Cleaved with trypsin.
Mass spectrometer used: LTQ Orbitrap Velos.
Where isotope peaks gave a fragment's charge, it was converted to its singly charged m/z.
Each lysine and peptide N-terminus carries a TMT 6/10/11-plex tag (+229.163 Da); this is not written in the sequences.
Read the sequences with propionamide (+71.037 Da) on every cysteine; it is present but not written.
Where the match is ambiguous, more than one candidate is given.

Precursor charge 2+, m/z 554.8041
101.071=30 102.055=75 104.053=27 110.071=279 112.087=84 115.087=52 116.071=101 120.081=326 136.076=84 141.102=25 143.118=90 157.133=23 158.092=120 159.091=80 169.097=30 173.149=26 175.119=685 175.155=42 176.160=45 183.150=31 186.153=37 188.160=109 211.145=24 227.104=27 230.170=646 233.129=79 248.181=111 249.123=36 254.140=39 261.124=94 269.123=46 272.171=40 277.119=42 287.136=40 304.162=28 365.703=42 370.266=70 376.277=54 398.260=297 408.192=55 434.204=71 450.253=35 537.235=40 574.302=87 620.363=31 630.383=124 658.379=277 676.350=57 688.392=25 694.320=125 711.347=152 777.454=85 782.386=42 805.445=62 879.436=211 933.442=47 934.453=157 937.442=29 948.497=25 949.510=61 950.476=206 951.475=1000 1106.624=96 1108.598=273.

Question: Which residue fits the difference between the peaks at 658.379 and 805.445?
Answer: The residue mass of phenylalanine (F) is 147.068, which matches the gap of 147.066.

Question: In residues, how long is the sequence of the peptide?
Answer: Peptide length = 7 residues.

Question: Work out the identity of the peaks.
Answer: {"y1": 175.119, "y2": 304.162, "y5": 711.347, "y6": 782.386, "b2": 398.260, "b4": 658.379, "b5": 805.445, "y1-NH3": 158.092, "y2-NH3": 287.136, "y3-NH3": 434.204, "y5-NH3": 694.320, "a2": 370.266, "a4": 630.383, "a5": 777.454, "prec": 1108.598, "PYF internal": 408.192, "PYFE internal": 537.235, "imm. E": 102.055, "imm. R-NH3": 112.087, "imm. F": 120.081, "imm. Y": 136.076, "intact tag": 230.170}

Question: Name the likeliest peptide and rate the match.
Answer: PAPYFER
Conf.: 98%

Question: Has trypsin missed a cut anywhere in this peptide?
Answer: No missed cleavages.

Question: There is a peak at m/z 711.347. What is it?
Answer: The peak at m/z 711.347 belongs to y5, i.e. the last 5 residues (PYFER), charge 1+.

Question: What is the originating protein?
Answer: Band 4.1-like protein 3 (Epb41l3, Q9WV92), residues 434 to 440; number of other genes with the same peptide: 1.